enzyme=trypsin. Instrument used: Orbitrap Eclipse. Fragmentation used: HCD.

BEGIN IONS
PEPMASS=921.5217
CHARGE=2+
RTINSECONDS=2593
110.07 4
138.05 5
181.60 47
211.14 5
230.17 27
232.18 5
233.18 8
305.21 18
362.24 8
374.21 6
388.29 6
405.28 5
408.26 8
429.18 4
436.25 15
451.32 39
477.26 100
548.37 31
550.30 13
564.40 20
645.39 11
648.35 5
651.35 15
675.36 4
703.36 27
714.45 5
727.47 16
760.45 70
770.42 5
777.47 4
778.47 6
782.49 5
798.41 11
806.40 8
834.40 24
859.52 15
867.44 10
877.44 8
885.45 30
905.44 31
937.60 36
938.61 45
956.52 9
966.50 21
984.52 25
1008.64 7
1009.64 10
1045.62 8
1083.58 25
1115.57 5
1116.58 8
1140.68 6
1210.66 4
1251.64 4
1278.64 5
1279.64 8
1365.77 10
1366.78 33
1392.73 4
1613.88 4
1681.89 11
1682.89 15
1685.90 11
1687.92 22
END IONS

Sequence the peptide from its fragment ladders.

Given a precursor m/z of 921.5217 and a charge of 2+, the neutral mass equals 1841.029 Da.

The y-ion series, read from the C-terminus, with a start of 19.018 (water plus a proton):
y1 451.32: +432.30 = K(+304.21)
y2 564.40: +113.08 = L/I
y3 727.47: +163.07 = Y
y5 937.60: +210.13 = perhaps L/I + P (order unknown)
y6 1008.64: +71.04 = A
y 1365.77: +357.13 = residues not identified by this step
Step from the final y ion to the whole peptide (MH+): 476.27 = perhaps D + G, after taking off the terminal +304.21 (order unknown)

b ladder, starting at 1.007 for a proton, read from the N-terminus:
b1 362.24: +361.23 = G with the terminal +304.21
b2 477.26: +115.02 = D
b4 703.36: +226.10 = perhaps E + P (order unknown)
b5 834.40: +131.04 = M
b6 905.44: +71.04 = A
b8 1115.57: +210.13 = perhaps L/I + P (order unknown)
b9 1278.64: +163.07 = Y
From the end of the b ladder to the whole peptide (MH+, less water): 545.39 = perhaps K(+304.21) + L/I (order unknown)

These singly charged ions give only part of the sequence: (+304.21)-GD{226.10}MA{210.13}YLK(+304.21). I and L are not distinguished.

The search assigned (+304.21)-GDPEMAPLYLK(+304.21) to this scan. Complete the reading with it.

PE weighs 226.095, for the gap of 226.10.
PL weighs 210.137, for the gap of 210.13.
Peptide mass: 1841.025 Da (calculated).

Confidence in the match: very high
Marked peaks: 305.21 -> tag ion | 362.24 -> b1 | 374.21 -> int. PLY | 429.18 -> int. PEMA | 451.32 -> y1 | 477.26 -> b2 | 564.40 -> y2 | 675.36 -> a4 | 703.36 -> b4 | 727.47 -> y3 | 806.40 -> a5 | 834.40 -> b5 | 877.44 -> a6 | 905.44 -> b6 | 937.60 -> y5 | 1008.64 -> y6 | 1115.57 -> b8 | 1278.64 -> b9 | 1365.77 -> y9